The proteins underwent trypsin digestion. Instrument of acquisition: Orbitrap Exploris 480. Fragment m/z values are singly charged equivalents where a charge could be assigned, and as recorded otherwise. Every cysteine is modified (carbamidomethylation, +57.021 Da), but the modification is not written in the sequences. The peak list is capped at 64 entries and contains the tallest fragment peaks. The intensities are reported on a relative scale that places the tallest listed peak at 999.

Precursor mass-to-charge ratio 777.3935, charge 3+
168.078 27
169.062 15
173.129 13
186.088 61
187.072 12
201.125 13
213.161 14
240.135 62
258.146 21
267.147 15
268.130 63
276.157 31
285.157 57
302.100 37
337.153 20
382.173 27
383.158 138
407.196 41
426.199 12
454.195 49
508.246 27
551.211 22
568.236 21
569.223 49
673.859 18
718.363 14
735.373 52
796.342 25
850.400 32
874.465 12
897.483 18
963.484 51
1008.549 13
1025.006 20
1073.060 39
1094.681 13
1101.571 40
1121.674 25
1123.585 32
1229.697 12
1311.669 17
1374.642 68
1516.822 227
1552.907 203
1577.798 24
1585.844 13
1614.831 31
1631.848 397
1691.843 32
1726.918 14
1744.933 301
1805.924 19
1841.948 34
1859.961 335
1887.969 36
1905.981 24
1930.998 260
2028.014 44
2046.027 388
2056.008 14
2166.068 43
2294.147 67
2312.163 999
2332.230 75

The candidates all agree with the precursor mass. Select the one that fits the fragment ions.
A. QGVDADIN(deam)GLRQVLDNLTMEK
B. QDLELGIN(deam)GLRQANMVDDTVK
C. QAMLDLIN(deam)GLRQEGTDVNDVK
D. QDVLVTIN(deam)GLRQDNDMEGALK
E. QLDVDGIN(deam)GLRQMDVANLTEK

A, peptide QGVDADIN(deam)GLRQVLDNLTMEK. Matched b and y ions per candidate: 17 for A, 1 for B, 1 for C, 1 for D and 2 for E.

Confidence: 99%
Annotation: 276.157 y2 | 407.196 y3 | 508.246 y4 | 735.373 y6 | 850.400 y7 | 963.484 y8 | 673.859 y11^2 | 1516.822 y13 | 1631.848 y14 | 1744.933 y15 | 1859.961 y16 | 1930.998 y17 | 2046.027 y18 | 1073.060 y19^2 | 1101.571 y20^2 | 186.088 b2 | 285.157 b3 | 258.146 y2-18 | 1614.831 y14-17 | 1726.918 y15-18 | 1841.948 y16-18 | 2028.014 y18-18 | 168.078 b2-18 | 169.062 b2-17 | 267.147 b3-18 | 268.130 b3-17 | 382.173 b4-18 | 383.158 b4-17 | 454.195 b5-17 | 568.236 b6-18 | 569.223 b6-17 | 1577.798 b15-18 | 1691.843 b16-18 | 1805.924 b17-17 | 1905.981 b18-18 | 2166.068 b20-18 | 187.072 internal DA | 213.161 internal VL | 302.100 internal DAD